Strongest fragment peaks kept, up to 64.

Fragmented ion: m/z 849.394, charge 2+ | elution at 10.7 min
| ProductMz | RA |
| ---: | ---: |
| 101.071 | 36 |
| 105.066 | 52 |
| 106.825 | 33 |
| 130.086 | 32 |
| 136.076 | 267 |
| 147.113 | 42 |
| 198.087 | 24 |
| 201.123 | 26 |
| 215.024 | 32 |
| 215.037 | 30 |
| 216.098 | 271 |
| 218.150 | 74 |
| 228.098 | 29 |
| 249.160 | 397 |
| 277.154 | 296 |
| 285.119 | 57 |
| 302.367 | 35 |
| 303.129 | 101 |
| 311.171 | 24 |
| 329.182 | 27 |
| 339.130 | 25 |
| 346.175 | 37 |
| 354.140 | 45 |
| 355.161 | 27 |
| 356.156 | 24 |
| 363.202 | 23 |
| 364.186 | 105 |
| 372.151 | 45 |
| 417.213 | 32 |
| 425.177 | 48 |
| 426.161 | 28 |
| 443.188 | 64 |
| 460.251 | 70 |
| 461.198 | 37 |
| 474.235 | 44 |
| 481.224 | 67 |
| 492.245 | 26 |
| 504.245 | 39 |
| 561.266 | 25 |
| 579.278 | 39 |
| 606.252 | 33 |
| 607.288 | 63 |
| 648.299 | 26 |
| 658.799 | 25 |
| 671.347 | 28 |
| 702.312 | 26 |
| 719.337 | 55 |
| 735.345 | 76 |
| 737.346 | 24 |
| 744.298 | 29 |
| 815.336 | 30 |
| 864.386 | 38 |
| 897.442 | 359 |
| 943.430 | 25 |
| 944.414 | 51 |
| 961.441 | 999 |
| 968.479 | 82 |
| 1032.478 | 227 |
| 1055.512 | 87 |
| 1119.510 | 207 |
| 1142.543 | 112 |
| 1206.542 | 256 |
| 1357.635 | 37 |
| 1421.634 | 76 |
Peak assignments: 961.441 y8; 249.160 a2; 897.442 y8-CH4SO; 277.154 b2; 216.098 int. SQ; 136.076 immonium Y; 1206.542 y11; 1032.478 y9; 1119.510 y10; 1142.543 y11-CH4SO; 364.186 b3; 303.129 int. SQS; 1055.512 y10-CH4SO; 968.479 y9-CH4SO; 1421.634 y13; 735.345 y6; 218.150 y2; 460.251 y4; 481.224 y8²⁺; 607.288 y5; 285.119 int. SQS-H2O; 719.337 b7-H2O; 944.414 y8-NH3; 474.235 b4-H2O; 147.113 y1; 579.278 b5; 864.386 y7; 1357.635 y13-CH4SO; 346.175 b3-H2O; 101.071 immonium Q; 130.086 y1-NH3; 744.298 int. PEQM[Oxidation]NQ; 671.347 y6-CH4SO; 355.161 int. PEQ; 329.182 y3-NH3; 201.123 y2-NH3; 702.312 y13-H2O²⁺; 648.299 b6-H2O; 492.245 b4; 943.430 y8-H2O; 561.266 b5-H2O; 658.799 y12-H2O²⁺; 198.087 int. SQ-H2O; 737.346 b7
Proposed peptide: YLSQSSAPEQM[Oxidation]NQAK (0.99)
Modified residues: oxidation on M11
Molecular formula: C70H112N20O27S
Monoisotopic mass: 1696.7726 Da
Backbone bonds with an ion: 12 of 14
Source protein: Enhanced entry protein EnhC (JBJ86_00680, A0AAN5SZC6)
Taxon: Legionella pneumophila
Measured neutral mass: 1696.773 Da

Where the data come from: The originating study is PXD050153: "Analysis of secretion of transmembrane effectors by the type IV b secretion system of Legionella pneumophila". Derived from Legionella pneumophila. The proteins had been digested by trypsin. Fragmentation by HCD; spectra measured on Q Exactive.